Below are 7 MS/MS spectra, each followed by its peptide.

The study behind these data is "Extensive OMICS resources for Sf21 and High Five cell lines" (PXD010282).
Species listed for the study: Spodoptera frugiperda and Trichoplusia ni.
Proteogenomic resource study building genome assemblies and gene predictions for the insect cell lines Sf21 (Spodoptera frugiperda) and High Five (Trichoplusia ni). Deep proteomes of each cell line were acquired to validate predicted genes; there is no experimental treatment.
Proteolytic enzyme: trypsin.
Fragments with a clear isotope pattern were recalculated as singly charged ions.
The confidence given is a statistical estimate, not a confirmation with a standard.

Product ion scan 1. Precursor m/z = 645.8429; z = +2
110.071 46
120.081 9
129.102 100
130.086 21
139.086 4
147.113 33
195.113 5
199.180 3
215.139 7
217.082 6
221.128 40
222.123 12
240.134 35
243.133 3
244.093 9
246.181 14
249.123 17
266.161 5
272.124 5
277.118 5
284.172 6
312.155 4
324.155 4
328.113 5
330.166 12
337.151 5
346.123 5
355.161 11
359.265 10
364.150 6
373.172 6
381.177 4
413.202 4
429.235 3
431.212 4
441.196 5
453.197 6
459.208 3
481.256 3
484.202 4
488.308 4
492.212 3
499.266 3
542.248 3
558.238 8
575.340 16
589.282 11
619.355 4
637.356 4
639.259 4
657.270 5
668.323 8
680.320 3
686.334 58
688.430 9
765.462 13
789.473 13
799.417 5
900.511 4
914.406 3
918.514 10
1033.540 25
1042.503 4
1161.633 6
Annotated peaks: 147.11 -> y1 +K, 246.18 -> y2 +V, 359.27 -> y3 +L, 488.31 -> y4 +E, 575.34 -> y5 +S, 688.43 -> y6 +I, 789.47 -> y7 +T, 918.51 -> y8 +E, 1033.54 -> y9 +D, 1161.63 -> y10 +K, 373.17 -> b3 +EKD, 129.10 -> y1-H2O, 130.09 -> y1-NH3, 900.51 -> y8-H2O, 240.13 -> b2-H2O, 355.16 -> b3-H2O, 484.20 -> b4-H2O, 914.41 -> b8-H2O, 312.16 -> int(ISE-H2O), 328.11 -> int(DET-H2O), 330.17 -> int(ISE), 346.12 -> int(DET), 429.24 -> int(SELV), 431.21 -> int(ETIS), 459.21 -> int(DETI)
Putative peptide: EKDETISELVK
Match probability: 99%
Runners-up: none

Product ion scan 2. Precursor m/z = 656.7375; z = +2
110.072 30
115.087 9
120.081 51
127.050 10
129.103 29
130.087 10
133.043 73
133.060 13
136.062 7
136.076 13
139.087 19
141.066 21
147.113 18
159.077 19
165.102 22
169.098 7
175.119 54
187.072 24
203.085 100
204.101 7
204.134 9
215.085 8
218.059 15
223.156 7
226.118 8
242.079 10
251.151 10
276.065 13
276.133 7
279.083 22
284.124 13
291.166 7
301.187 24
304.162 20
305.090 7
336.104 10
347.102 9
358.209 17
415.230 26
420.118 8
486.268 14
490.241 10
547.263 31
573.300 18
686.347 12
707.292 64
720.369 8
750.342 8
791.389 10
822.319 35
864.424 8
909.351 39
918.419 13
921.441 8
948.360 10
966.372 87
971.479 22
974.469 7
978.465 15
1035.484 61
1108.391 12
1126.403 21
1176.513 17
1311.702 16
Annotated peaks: 175.12 -> y1 +R, 304.16 -> y2 +E, 490.24 -> y3 +W, 547.26 -> y4 +G, 707.29 -> y5 +C(cam), 822.32 -> y6 +D, 909.35 -> y7 +S, 966.37 -> y8 +G, 1126.40 -> y9 +C(cam), 187.07 -> b2 +AD, 347.10 -> b3 +C(cam), 948.36 -> y8-H2O, 1108.39 -> y9-H2O, 159.08 -> a2, 305.09 -> int(C(cam)GS), 420.12 -> int(DC(cam)GS), 133.04 -> Imm-C(cam)
Putative peptide: ADC(cam)GSDC(cam)GWER
Match probability: 99%
Runners-up: none

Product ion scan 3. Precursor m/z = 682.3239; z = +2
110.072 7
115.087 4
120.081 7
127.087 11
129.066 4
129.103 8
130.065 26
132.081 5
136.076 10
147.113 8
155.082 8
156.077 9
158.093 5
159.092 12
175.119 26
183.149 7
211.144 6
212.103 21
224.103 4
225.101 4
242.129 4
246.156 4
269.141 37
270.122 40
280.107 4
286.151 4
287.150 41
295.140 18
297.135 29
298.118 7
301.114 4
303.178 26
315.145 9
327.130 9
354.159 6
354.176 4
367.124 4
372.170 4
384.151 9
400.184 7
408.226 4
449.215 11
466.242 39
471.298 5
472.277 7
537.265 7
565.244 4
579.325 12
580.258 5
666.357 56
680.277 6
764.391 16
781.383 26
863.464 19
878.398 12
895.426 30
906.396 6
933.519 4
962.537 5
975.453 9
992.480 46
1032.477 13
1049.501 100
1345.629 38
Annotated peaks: 175.12 -> y1 +R, 246.16 -> y2 +A, 303.18 -> y3 +G, 466.24 -> y4 +Y, 579.33 -> y5 +I, 666.36 -> y6 +S, 781.38 -> y7 +D, 895.43 -> y8 +N, 992.48 -> y9 +P, 1049.50 -> y10 +G, 315.15 -> b2 +QW, 372.17 -> b3 +G, 158.09 -> y1-NH3, 286.15 -> y3-NH3, 449.22 -> y4-NH3, 878.40 -> y8-NH3, 975.45 -> y9-NH3, 1032.48 -> y10-NH3, 297.14 -> b2-H2O, 298.12 -> b2-NH3, 354.16 -> b3-H2O, 680.28 -> b6-H2O, 287.15 -> a2, 127.09 -> int(GP-CO), 129.07 -> int(GA), 155.08 -> int(GP), 212.10 -> int(PN), 327.13 -> int(PND), 384.15 -> int(GPND), 136.08 -> Imm-Y, 159.09 -> Imm-W
Putative peptide: QWGPNDSIYGAR
Match probability: 99%
Runners-up: none

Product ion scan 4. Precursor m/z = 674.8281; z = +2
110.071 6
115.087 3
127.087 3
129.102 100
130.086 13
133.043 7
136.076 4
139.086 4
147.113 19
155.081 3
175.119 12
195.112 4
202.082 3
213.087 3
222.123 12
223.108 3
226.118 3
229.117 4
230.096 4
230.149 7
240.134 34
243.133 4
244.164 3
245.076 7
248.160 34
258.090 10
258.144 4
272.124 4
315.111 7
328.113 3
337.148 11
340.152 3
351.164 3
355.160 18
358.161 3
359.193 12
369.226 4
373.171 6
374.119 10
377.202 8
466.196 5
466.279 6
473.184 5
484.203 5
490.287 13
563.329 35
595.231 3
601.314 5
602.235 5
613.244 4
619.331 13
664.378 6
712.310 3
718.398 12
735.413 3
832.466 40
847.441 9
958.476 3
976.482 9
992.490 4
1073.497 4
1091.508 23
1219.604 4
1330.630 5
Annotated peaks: 147.11 -> y1 +K, 248.16 -> y2 +T, 377.20 -> y3 +E, 490.29 -> y4 +L, 619.33 -> y5 +E, 718.40 -> y6 +V, 847.44 -> y7 +E, 976.48 -> y8 +E, 1091.51 -> y9 +D, 1219.60 -> y10 +K, 258.14 -> b2 +EK, 373.17 -> b3 +D, 129.10 -> y1-H2O, 130.09 -> y1-NH3, 359.19 -> y3-H2O, 601.31 -> y5-H2O, 958.48 -> y8-H2O, 1073.50 -> y9-H2O, 240.13 -> b2-H2O, 355.16 -> b3-H2O, 484.20 -> b4-H2O, 613.24 -> b5-H2O, 712.31 -> b6-H2O, 230.15 -> a2, 229.12 -> int(EV), 243.13 -> int(EL), 245.08 -> int(DE), 340.15 -> int(EEV-H2O), 358.16 -> int(EEV), 374.12 -> int(DEE), 473.18 -> int(DEEV)
Putative peptide: EKDEEVELETK
Match probability: 99%
Runners-up: none

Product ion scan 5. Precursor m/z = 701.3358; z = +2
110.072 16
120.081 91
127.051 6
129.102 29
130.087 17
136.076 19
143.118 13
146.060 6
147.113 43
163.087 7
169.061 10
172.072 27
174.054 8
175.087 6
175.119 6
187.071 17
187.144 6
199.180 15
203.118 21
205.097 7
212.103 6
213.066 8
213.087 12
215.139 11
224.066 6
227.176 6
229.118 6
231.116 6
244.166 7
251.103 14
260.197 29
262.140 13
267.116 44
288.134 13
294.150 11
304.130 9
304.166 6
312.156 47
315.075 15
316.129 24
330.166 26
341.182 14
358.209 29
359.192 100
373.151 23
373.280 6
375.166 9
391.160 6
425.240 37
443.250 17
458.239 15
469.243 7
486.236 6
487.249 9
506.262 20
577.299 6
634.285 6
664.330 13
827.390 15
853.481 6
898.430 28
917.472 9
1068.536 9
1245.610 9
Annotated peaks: 147.11 -> y1 +K, 262.14 -> y2 +D, 359.19 -> y3 +P, 506.26 -> y4 +F, 577.30 -> y5 +A, 664.33 -> y6 +S, 827.39 -> y7 +Y, 898.43 -> y8 +A, 1068.54 -> y10 +GI, 187.07 -> b2 +EG, 391.16 -> b4 +FG, 129.10 -> y1-H2O, 130.09 -> y1-NH3, 341.18 -> y3-H2O, 169.06 -> b2-H2O, 316.13 -> b3-H2O, 373.15 -> b4-H2O, 486.24 -> b5-H2O, 205.10 -> int(GF), 213.09 -> int(PD), 251.10 -> int(YS), 120.08 -> Imm-F, 136.08 -> Imm-Y
Putative peptide: EGFGIAYSAFPDK
Match probability: 99%
Runners-up: none

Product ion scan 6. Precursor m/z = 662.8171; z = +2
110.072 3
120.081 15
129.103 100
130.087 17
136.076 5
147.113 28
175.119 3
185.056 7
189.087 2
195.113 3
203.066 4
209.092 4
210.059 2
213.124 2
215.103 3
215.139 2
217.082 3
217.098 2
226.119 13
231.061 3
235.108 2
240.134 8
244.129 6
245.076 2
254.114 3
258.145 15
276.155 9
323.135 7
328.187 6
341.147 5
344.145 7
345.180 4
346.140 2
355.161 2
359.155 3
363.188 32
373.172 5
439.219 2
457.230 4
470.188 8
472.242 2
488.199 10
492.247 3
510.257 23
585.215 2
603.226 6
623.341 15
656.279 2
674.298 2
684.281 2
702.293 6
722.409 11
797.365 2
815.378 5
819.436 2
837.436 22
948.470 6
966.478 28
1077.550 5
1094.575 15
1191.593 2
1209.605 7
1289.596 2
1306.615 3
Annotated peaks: 147.11 -> y1 +K, 276.16 -> y2 +E, 363.19 -> y3 +S, 510.26 -> y4 +F, 623.34 -> y5 +L, 722.41 -> y6 +V, 837.44 -> y7 +D, 966.48 -> y8 +E, 1094.58 -> y9 +K, 1209.61 -> y10 +D, 231.06 -> b2 +DD, 359.16 -> b3 +K, 488.20 -> b4 +E, 603.23 -> b5 +D, 702.29 -> b6 +V, 815.38 -> b7 +L, 129.10 -> y1-H2O, 130.09 -> y1-NH3, 258.15 -> y2-H2O, 345.18 -> y3-H2O, 492.25 -> y4-H2O, 948.47 -> y8-H2O, 1077.55 -> y9-NH3, 1191.59 -> y10-H2O, 341.15 -> b3-H2O, 470.19 -> b4-H2O, 585.22 -> b5-H2O, 684.28 -> b6-H2O, 797.37 -> b7-H2O, 203.07 -> a2, 674.30 -> a6, 189.09 -> int(SE-CO), 215.10 -> int(DV), 217.08 -> int(SE), 217.10 -> int(FS-H2O), 235.11 -> int(FS), 244.13 -> int(DK), 245.08 -> int(ED), 328.19 -> int(DVL), 344.15 -> int(EDV), 355.16 -> int(DKE-H2O), 373.17 -> int(DKE), 457.23 -> int(EDVL), 472.24 -> int(KEDV), 120.08 -> Imm-F
Putative peptide: DDKEDVLFSEK
Match probability: 99%
Runners-up: none

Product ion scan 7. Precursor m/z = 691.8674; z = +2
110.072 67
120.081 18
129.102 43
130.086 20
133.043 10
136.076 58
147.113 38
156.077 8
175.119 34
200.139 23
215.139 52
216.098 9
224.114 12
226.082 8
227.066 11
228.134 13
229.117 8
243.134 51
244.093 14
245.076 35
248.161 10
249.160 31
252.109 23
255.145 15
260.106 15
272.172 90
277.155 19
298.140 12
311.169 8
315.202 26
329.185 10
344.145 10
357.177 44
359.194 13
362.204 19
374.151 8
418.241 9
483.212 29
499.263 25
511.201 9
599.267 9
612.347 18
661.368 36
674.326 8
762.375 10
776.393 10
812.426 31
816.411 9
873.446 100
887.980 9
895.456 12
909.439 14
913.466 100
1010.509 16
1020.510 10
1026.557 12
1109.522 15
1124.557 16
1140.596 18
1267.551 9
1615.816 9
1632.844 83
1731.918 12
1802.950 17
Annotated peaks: 147.11 -> y1 +K, 248.16 -> y2 +T, 362.20 -> y3 +N, 499.26 -> y4 +H, 612.35 -> y5 +L, 812.43 -> y7 +AE, 913.47 -> y8 +T, 1026.56 -> y9 +L, 1140.60 -> y10 +N, 243.13 -> b2 +IE, 357.18 -> b3 +N, 129.10 -> y1-H2O, 130.09 -> y1-NH3, 895.46 -> y8-H2O, 215.14 -> a2, 329.19 -> a3, 110.07 -> Imm-H
Putative peptide: IENLTAELHNTK
Match probability: 99%
Runners-up: none